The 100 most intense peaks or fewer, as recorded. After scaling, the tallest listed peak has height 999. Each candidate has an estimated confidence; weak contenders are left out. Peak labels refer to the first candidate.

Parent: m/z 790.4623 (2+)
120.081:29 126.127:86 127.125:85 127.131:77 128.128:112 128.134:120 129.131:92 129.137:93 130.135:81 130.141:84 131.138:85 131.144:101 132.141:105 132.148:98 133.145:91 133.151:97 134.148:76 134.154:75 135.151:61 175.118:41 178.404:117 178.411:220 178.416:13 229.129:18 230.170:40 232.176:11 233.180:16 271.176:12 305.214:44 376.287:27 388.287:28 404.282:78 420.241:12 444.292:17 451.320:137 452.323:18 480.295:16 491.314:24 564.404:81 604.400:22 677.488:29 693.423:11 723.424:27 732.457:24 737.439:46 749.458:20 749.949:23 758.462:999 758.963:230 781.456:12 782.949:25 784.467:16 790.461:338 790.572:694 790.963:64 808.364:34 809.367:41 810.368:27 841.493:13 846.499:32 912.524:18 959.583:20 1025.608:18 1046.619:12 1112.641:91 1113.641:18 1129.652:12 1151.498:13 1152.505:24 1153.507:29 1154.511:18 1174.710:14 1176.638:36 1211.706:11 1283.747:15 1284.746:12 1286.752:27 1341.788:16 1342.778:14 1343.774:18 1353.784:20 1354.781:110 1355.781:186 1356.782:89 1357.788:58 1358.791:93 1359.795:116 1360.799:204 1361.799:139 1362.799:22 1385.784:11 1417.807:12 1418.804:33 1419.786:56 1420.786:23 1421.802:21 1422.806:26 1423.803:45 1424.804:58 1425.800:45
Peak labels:
- y1 +R, 175.118
- y10, 1176.638
- b1 +(tmtpro)-V, 404.282
- b2 +S, 491.314
- b3 +L, 604.400
- b4 +Q, 732.457
- b5 +N, 846.499
- b6 +L, 959.583
- b7 +S, 1046.619
- y2-NH3, 271.176
- y7-CH4SO, 784.467
- y8-CH4SO, 912.524
- y9-CH4SO, 1025.608
- y10-CH4SO, 1112.641
- b8-CH4SO, 1129.652
- a1, 376.287
- parent-CH4SO^2, 758.462
- parent-H2O^2, 781.456
- parent^2, 790.461
- intact tag, 305.214
- reporter, 126.127
- reporter, 127.125
- reporter, 127.131
- reporter, 128.128
- reporter, 128.134
- reporter, 129.131
- reporter, 129.137
- reporter, 130.135
- reporter, 130.141
- reporter, 131.138
- reporter, 131.144
- reporter, 132.141
- reporter, 132.148
- reporter, 133.145
- reporter, 133.151
- reporter, 134.148
- reporter, 134.154
- reporter, 135.151
- parent-CH4SO^2 iso1, 758.963
- parent^2 iso1, 790.963
- y10-CH4SO iso1, 1113.641
Leading candidate: (tmtpro)-VSLQNLSM(ox)VLR
Confidence: very likely
Modifications: a TMTpro tag on the N-terminus and oxidation on M8
Precursor mass error: +0.8 ppm
Bond coverage: 8 of 10
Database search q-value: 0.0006
From protein: Tetratricopeptide repeat protein 5 (TTC5, Q8N0Z6)
Protein's organism: Homo sapiens
Measured neutral mass: 1578.910 Da
Residues whose order the peaks leave open: M8-L10

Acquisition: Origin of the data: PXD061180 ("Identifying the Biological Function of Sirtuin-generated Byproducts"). The sample is from Homo sapiens. The proteins were cleaved with trypsin. The peptide ions were fragmented by HCD; the mass spectrometer was Orbitrap Fusion Lumos.